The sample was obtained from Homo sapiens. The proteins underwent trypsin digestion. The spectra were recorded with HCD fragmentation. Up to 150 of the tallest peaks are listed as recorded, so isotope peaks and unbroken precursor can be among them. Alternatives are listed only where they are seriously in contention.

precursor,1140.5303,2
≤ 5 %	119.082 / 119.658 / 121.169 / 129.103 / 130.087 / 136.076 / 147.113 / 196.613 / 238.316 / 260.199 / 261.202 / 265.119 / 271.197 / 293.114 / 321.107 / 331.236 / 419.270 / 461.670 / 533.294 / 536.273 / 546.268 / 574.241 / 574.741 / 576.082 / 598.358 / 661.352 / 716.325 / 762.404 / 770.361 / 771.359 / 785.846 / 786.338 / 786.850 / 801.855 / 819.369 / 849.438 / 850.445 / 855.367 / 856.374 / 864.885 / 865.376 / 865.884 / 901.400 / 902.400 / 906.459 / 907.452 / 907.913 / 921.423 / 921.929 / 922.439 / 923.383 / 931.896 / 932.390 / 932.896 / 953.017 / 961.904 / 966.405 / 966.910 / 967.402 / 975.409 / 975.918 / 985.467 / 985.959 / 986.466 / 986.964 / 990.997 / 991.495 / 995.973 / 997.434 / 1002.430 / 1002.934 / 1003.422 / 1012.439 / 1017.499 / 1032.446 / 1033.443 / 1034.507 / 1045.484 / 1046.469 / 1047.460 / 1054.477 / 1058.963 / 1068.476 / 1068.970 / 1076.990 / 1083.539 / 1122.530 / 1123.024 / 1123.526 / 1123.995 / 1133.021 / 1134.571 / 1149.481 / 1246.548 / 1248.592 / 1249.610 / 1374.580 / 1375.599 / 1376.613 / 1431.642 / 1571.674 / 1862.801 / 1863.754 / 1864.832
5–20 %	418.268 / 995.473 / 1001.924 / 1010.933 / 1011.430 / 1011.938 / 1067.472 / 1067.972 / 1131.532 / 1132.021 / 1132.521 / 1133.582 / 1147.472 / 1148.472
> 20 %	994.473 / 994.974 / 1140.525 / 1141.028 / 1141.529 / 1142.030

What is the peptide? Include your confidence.
YEPRSHMMDVQGSTQDSAIK
Certainty: near certain, 99%

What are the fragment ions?
y1-H2O at 129.103 | y1-NH3 at 130.087 | immonium Y at 136.076 | y1 at 147.113 | y2 at 260.199 | y2 M+1 at 261.202 | a2 at 265.119 | b2 at 293.114 | y3 at 331.236 | y4 at 418.268 | y4 M+1 at 419.270 | y5 at 533.294 | b4 at 546.268 | y6 at 661.352 | b12++ at 716.325 | y7 at 762.404 | b6 at 770.361 | b6 M+1 at 771.359 | y8 at 849.438 | b15-H2O++ at 865.376 | b15-H2O++ M+1 at 865.884 | b7 at 901.400 | b7 M+1 at 902.400 | y9 at 906.459 | b16-NH3++ at 923.383 | b16++ at 931.896 | b16++ M+1 at 932.390 | b16++ M+2 at 932.896 | b17-H2O++ at 966.405 | b17-H2O++ M+1 at 966.910 | b17++ at 975.409 | y18-H2O++ at 985.467 | y18-NH3++ at 985.959 | y18-NH3++ M+1 at 986.466 | y18-NH3++ M+2 at 986.964 | y18++ at 994.473 | y18++ M+1 at 994.974 | y18++ M+2 at 995.473 | y18++ M+3 at 995.973 | b18-H2O++ at 1001.924 | b18-H2O++ M+1 at 1002.430 | b18-H2O++ M+2 at 1002.934 | b18++ at 1010.933 | b18++ M+1 at 1011.430 | b18++ M+2 at 1011.938 | b18++ M+3 at 1012.439 | y10-NH3 at 1017.499 | b8 at 1032.446 | b8 M+1 at 1033.443 | y10 at 1034.507 | b19-NH3++ at 1058.963 | b19++ at 1067.472 | b19++ M+1 at 1067.972 | b19++ M+2 at 1068.476 | b19++ M+3 at 1068.970 | prec-H2O++ at 1131.532 | prec-NH3++ at 1132.021 | prec-NH3++ M+1 at 1132.521 | prec-NH3++ M+2 at 1133.021 | y11 at 1133.582 | prec++ at 1140.525 | prec++ M+1 at 1141.028 | prec++ M+2 at 1141.529 | prec++ M+3 at 1142.030 | b9 at 1147.472 | b9 M+1 at 1148.472 | b9 M+2 at 1149.481 | b10 at 1246.548 | y12 at 1248.592 | b11 at 1374.580 | b12 at 1431.642 | b16 at 1862.801

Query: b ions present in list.
b2, b4, b6, b7, b8, b9, b10, b11, b12, b16, b17, b18 and b19.

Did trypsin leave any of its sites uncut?
No cut occurred after R4, so the count is 1.

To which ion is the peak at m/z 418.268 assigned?
The ion y4 accounts for m/z 418.268: the last 4 residues (SAIK), charge 1+.